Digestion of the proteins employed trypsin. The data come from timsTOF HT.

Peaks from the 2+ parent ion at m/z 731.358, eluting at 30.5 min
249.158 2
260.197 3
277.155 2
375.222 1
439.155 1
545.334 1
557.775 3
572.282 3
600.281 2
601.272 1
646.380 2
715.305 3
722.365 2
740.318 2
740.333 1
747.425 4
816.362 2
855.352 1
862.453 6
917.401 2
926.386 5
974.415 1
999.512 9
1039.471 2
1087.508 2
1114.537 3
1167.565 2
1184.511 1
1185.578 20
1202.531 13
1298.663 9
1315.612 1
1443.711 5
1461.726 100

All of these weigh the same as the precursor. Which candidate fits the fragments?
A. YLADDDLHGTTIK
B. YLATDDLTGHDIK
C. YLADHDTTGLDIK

C; YLADHDTTGLDIK. Compare the matched b and y ions: 9 for A, 10 for B and 20 for C.

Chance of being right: 0.90
Ion assignments: 249.158 -> a(2) | 260.197 -> y(2) | 277.155 -> b(2) | 375.222 -> y(3) | 439.155 -> ADHD internal | 545.334 -> y(5) | 557.775 -> y(10)^2+ | 572.282 -> a(5) | 600.281 -> b(5) | 646.380 -> y(6) | 715.305 -> b(6) | 722.365 -> precursor-H2O^2+ | 747.425 -> y(7) | 816.362 -> b(7) | 862.453 -> y(8) | 917.401 -> b(8) | 974.415 -> b(9) | 999.512 -> y(9) | 1087.508 -> b(10) | 1114.537 -> y(10) | 1167.565 -> y(11)-H2O | 1184.511 -> b(11)-H2O | 1185.578 -> y(11) | 1202.531 -> b(11) | 1298.663 -> y(12) | 1315.612 -> b(12) | 1461.726 -> precursor